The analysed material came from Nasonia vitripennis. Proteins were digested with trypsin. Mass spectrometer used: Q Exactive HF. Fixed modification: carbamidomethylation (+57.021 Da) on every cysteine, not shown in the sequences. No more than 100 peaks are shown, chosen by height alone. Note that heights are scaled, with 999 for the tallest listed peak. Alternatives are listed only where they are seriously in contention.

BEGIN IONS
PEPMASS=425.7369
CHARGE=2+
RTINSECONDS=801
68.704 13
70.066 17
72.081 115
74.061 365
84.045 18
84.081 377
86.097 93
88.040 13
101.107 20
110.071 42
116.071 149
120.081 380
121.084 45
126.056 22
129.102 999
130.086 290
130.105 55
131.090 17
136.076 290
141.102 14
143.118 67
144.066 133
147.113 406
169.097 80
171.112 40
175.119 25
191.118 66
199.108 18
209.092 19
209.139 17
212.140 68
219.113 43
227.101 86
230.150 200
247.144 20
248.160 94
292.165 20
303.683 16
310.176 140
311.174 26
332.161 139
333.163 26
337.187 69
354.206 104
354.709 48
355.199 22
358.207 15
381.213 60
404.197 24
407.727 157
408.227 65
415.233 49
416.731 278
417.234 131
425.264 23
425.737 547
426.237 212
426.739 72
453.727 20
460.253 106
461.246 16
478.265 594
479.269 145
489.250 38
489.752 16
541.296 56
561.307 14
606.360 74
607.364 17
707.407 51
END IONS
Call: (ac)-TTKPAYK
Conf.: high, 99%
Backbone bonds with an ion: 6 of 6; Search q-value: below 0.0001; Protein: Adenosylhomocysteinase (A0A7M6UV94); Residues: 2-8; Protein's organism: Nasonia vitripennis; Precursor neutral mass: 849.459 Da
Interpreted peaks:
70.066 Imm-P
74.061 Imm-T
84.081 Imm-K-NH3
101.107 Imm-K
116.071 a1
129.102 y1-H2O
130.086 y1-NH3
130.105 y1-H2O iso1
131.090 y1-NH3 iso1
136.076 Imm-Y
141.102 int. PA-CO
144.066 b1
147.113 y1
169.097 int. PA
212.140 int. TK-H2O
227.101 b2-H2O
230.150 int. TK
292.165 y2-H2O
303.683 y5²⁺
310.176 y2
332.161 int. PAY
333.163 int. PAY iso1
354.206 y6²⁺
354.709 y6²⁺ iso1
355.199 b3-H2O
381.213 y3
416.731 precursor-H2O²⁺
417.234 precursor-H2O²⁺ iso1
425.737 precursor²⁺
426.237 precursor²⁺ iso1
426.739 precursor²⁺ iso2
460.253 y4-H2O
478.265 y4
479.269 y4 iso1
541.296 b5
606.360 y5
607.364 y5 iso1
707.407 y6